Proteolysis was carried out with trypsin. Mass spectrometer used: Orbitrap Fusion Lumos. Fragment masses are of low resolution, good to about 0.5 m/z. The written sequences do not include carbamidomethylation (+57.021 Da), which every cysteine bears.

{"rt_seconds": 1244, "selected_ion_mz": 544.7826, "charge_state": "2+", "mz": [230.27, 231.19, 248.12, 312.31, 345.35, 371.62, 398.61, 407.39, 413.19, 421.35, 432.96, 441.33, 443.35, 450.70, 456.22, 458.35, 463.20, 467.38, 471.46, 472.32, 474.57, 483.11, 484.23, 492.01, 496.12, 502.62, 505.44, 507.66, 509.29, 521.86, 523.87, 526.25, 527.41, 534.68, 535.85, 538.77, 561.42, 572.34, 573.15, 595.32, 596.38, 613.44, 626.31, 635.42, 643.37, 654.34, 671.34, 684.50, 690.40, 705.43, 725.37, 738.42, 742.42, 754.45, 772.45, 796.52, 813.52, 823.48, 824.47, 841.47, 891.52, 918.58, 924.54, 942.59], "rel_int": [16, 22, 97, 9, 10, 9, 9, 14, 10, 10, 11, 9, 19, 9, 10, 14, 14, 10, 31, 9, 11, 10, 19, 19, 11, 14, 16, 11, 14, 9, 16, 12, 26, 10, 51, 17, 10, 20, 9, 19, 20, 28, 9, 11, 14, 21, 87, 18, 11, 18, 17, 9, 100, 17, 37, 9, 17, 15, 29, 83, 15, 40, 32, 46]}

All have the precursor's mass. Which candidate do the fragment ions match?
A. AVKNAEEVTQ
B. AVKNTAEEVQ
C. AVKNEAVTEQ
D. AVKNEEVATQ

The answer is A. Number of matched b and y ions: 12 for A, 5 for B, 8 for C and 9 for D.

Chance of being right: 99%
Interpreted peaks: y(2) = 248.12, y(8) = 918.58, b(4) = 413.19, b(5) = 484.23, b(6) = 613.44, b(7) = 742.42, b(8) = 841.47, b(9) = 942.59, b(5)-NH3 = 467.38, b(6)-H2O = 595.32, b(6)-NH3 = 596.38, b(7)-NH3 = 725.37, b(8)-H2O = 823.48, b(8)-NH3 = 824.47, b(9)-H2O = 924.54, parent-H2O++ = 535.85